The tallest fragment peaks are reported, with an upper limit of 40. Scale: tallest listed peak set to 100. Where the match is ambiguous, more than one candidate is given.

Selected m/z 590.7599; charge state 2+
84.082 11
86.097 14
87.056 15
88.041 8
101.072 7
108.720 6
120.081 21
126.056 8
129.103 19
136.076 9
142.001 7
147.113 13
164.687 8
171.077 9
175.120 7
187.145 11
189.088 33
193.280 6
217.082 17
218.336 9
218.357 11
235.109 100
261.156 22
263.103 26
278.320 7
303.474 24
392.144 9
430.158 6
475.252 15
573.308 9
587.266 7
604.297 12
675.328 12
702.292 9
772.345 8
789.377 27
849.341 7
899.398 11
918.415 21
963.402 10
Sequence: DFENAEDVNK
Estimated confidence: confident
Modifications: none | Precursor error: +0.7 ppm | Share of listed intensity explained: 60% | Cleavages seen: 7 of 9 | From protein: Trafficking protein particle complex subunit (Bet3, Q9VSY8) | Position in protein: 32-41 | Taxon: Drosophila melanogaster | Order taken from the database: D1-F2, D7-V8
Peak labels:
imm. K-NH3 84.082
imm. N 87.056
a1 88.041
imm. F 120.081
y1-H2O 129.103
y1 147.113
a2 235.109
y2 261.156
b2 263.103
b3 392.144
int(NAED) 430.158
y4 475.252
y5-NH3 587.266
y5 604.297
y6 675.328
y7-NH3 772.345
y7 789.377
y8 918.415

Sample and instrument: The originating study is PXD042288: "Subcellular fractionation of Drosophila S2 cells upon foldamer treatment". The sample derives from Drosophila melanogaster. Proteins were cut into peptides with trypsin. Spectra were recorded on Q Exactive HF using HCD fragmentation.